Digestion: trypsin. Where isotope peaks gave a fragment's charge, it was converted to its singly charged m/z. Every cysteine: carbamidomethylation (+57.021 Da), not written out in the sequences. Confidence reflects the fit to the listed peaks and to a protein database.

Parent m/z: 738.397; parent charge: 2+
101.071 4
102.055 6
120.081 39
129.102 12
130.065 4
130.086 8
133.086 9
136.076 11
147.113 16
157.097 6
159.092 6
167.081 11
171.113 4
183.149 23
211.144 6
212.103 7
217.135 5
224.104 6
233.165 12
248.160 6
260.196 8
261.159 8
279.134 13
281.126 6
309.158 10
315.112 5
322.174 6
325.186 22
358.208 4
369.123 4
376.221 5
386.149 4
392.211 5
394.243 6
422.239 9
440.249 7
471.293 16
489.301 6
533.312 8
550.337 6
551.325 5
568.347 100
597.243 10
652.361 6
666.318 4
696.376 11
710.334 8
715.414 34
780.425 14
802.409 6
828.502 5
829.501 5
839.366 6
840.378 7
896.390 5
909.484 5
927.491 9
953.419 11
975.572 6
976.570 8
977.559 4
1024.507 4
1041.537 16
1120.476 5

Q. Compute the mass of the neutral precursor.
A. It comes to 1474.779 Da, via (m/z − 1.00728) × 2.

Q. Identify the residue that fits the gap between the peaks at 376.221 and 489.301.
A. Subtraction gives 113.080, which matches the residue mass of leucine or isoleucine (L/I) (113.084).

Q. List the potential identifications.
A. [-17.0265]-QLPINFYQIQTK - very strong

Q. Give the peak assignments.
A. 101.071 [immonium Q] | 120.081 [immonium F] | 129.102 [y(1)-H2O] | 130.086 [y(1)-NH3] | 136.076 [immonium Y] | 147.113 [y(1)] | 248.160 [y(2)] | 322.174 [b(3)] | 325.186 [int. PIN] | 358.208 [y(3)-H2O] | 376.221 [y(3)] | 471.293 [y(4)-H2O] | 489.301 [y(4)] | 696.376 [b(6)] | 780.425 [y(6)] | 909.484 [y(7)-H2O] | 927.491 [y(7)] | 1024.507 [y(8)-NH3] | 1041.537 [y(8)]